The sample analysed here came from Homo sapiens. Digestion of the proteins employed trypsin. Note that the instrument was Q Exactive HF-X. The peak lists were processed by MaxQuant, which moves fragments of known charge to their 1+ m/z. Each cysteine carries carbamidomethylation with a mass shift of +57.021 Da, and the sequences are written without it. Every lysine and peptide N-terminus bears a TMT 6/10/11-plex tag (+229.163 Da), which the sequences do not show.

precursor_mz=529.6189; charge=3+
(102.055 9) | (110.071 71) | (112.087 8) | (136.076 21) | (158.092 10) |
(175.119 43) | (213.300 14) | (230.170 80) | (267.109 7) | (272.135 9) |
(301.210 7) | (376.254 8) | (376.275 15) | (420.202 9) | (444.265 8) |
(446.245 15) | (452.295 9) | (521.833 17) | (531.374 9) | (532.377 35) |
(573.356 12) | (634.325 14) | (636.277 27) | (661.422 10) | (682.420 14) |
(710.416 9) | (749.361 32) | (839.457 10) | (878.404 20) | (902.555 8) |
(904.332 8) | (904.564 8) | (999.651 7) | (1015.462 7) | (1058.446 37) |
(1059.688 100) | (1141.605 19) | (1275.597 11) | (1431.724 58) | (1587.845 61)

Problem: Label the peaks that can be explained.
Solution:
  175.119 y1 +R
  532.377 y2 +K
  661.422 y3 +E
  1141.605 y7
  446.245 b2 +TD
  634.325 b4 +TS
  158.092 y1-NH3
  102.055 immonium E
  112.087 immonium R-NH3
  136.076 immonium Y
  230.170 tag ion

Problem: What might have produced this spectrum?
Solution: TDTSYEEKR [0.99]

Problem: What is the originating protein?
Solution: Glutathione S-transferase Mu 3 (GSTM3, P21266), residues 28 to 36.